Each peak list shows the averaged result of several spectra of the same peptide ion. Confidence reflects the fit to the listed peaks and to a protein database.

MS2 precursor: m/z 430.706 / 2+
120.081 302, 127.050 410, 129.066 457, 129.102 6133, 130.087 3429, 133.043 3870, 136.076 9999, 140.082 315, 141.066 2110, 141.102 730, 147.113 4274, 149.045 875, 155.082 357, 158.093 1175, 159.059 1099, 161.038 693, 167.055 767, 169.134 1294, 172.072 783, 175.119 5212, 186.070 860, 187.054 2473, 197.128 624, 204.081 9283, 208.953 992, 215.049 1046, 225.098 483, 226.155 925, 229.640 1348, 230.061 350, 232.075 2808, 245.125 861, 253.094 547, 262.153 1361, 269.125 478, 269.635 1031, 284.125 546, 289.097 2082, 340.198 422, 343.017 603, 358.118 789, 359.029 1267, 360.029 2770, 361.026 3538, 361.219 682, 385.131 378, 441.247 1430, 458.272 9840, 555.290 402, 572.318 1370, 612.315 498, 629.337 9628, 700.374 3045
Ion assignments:
129.066: internal AG
133.043: a_1
158.093: y_1-NH3
169.134: internal PV-CO
172.072: internal GN
175.119: y_1
197.128: internal PV
204.081: a_2
229.640: y_4^2+
232.075: b_2
245.125: y_2-NH3
262.153: y_2
269.125: internal GNP
289.097: b_3
361.219: y_3
385.131: b_4-H2O
441.247: y_4-NH3
458.272: y_4
555.290: y_5-NH3
572.318: y_5
612.315: y_6-NH3
629.337: y_6
700.374: y_7
Ranked matches:
1) C[Carbamidomethyl]AGNPVSR | 0.99
Modified residues: carbamidomethylation on C1
Chemical formula: C33H57N13O12S
Monoisotopic mass: 859.3970 Da
Explained intensity: 54%
Backbone bonds with an ion: 7 of 7
Protein: PTS system glucitol/sorbitol-specific EIIC component (srlA, P56579)
Organism: Escherichia coli
Residues the ladder does not order: none

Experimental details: The sample under study is from Escherichia coli. Fragmentation: HCD.